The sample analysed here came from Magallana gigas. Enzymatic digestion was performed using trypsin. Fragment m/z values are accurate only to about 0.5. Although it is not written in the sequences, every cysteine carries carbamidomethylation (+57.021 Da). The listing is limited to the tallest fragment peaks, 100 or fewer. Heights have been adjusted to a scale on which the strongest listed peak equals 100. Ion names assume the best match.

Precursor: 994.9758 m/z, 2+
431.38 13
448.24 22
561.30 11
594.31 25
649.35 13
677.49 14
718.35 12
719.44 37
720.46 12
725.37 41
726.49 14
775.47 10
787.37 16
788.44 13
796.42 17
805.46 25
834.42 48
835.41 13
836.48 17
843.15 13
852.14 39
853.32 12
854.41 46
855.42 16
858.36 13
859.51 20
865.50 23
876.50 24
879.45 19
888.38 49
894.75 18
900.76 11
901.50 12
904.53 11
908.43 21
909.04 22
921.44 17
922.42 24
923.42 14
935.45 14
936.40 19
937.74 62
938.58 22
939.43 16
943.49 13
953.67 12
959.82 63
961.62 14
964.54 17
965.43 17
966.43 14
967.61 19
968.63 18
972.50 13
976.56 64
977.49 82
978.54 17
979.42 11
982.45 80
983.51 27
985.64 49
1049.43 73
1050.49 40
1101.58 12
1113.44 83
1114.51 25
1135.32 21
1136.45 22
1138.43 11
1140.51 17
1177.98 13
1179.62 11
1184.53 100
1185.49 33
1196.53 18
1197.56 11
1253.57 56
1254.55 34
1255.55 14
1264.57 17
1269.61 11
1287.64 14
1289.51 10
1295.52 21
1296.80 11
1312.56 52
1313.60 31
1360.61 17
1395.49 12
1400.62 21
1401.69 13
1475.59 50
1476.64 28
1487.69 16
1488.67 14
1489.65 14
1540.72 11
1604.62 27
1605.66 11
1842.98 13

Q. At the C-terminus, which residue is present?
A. K, that is, lysine.

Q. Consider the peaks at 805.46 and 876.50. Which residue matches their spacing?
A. The residue matching the gap of 71.04 is alanine (A), residue mass 71.04.

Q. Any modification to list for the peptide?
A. No modification to report.

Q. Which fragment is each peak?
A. 431.38 is y4, 594.31 is y5 +Y, 725.37 is y6 +M, 854.41 is y7 +E, 982.45 is y8 +Q, 1113.44 is y9 +M, 1184.53 is y10 +A, 1312.56 is y11 +Q, 1475.59 is y12 +Y, 1604.62 is y13 +E, 805.46 is b7, 876.50 is b8 +A, 1264.57 is b11 +MQE, 1395.49 is b12 +M, 1295.52 is y11-17, 787.37 is b7-18, 858.36 is b8-18, 1540.72 is b13-18, 649.35 is a6, 985.64 is p-18(2+), 726.49 is y6 isotope, 855.42 is y7 isotope, 983.51 is y8 isotope, 1114.51 is y9 isotope, 1185.49 is y10 isotope, 1313.60 is y11 isotope, 1476.64 is y12 isotope, 1605.66 is y13 isotope

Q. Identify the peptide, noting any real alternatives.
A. LGLTEYQAMQEMYNGIK (secure, 99%)